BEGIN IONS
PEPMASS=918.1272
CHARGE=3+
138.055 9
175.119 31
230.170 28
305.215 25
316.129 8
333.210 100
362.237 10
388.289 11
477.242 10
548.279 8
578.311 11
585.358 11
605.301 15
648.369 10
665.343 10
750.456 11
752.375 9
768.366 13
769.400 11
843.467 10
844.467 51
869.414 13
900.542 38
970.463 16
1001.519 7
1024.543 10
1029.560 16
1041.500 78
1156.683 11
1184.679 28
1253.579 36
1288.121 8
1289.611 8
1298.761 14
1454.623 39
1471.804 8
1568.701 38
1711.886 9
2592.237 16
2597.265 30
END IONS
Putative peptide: [TMTpro]-GSESSK[TMTpro]PW[Dioxidation]PDATTYGAGSASR (strong, 90%)
Modified residues: a TMTpro tag on the N-terminus, a TMTpro tag on K6 and dioxidation on W8
Elemental formula: C105[13C]14H184N28[15N]4O42
Monoisotopic mass: 2751.3597 Da
Matched intensity: 51%
Protein match: Thyroid hormone receptor-associated protein 3 (Thrap3, Q569Z6)
Precursor neutral mass: 2751.360 Da
Order not shown by the fragments: S2-E3, P7-W8, P9-D10, G17-S20
Peaks accounted for: 175.119 (y(1)) | 477.242 (y(5)) | 548.279 (y(6)) | 605.301 (y(7)) | 768.366 (y(8)) | 869.414 (y(9)) | 970.463 (y(10)) | 1041.500 (y(11)) | 1253.579 (y(13)) | 1568.701 (y(15)) | 362.237 (b(1)) | 578.311 (b(3)) | 665.343 (b(4)) | 752.375 (b(5)) | 1184.679 (b(6)) | 1711.886 (b(10)) | 1454.623 (y(14)-17) | 1156.683 (a(6)) | 316.129 (internal-PW[Dioxidation]) | 305.215 (intact tag)

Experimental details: Sample organism: Mus musculus. The sample: strain: C57BL/6J; genotype: wild type; mixed in run: ages 6, 15, 24 and 30 months. Digestion protease: trypsin. Spectra were acquired on Orbitrap Fusion Lumos.